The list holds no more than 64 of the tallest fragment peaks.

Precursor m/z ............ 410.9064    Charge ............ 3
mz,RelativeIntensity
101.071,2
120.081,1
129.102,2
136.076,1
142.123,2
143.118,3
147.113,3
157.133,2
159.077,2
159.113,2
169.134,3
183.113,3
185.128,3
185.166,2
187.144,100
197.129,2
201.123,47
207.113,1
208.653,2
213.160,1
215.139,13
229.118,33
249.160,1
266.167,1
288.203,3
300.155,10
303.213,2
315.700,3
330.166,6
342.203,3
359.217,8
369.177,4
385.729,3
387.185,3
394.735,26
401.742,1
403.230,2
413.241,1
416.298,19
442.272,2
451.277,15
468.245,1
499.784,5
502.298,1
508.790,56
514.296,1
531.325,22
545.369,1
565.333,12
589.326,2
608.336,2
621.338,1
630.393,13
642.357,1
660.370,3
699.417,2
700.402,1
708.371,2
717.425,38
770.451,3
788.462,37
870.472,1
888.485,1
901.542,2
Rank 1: TLDLASVDLRK
Certainty: 0.99
Other possibilities: none found
Modifications: none; Molecular formula: C53H95N15O18; Theoretical neutral mass: 1229.6980 Da; Precursor mass error: -0.5 ppm; Matched intensity: 91%; Neutral mass: 1229.697 Da; Residues the ladder does not order: none
Fragment annotation:
147.113: y1
303.213: y2
416.298: y3
208.653: y3^2
531.325: y4
266.167: y4^2
630.393: y5
315.700: y5^2
717.425: y6
359.217: y6^2
788.462: y7
394.735: y7^2
901.542: y8
451.277: y8^2
508.790: y9^2
565.333: y10^2
215.139: b2
330.166: b3
129.102: y1-H2O
699.417: y6-H2O
700.402: y6-NH3
770.451: y7-H2O
385.729: y7-H2O^2
442.272: y8-H2O^2
499.784: y9-H2O^2
197.129: b2-H2O
187.144: a2
157.133: int(LA-CO)
159.077: int(AS)
185.128: int(LA)
201.123: int(LD-CO)
229.118: int(LD)
300.155: int(DLA)
342.203: int(LDL)
387.185: int(DLAS)
413.241: int(LDLA)

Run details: The sample: run type: standard. The fragmentation method was HCD. Material: synthetic peptides.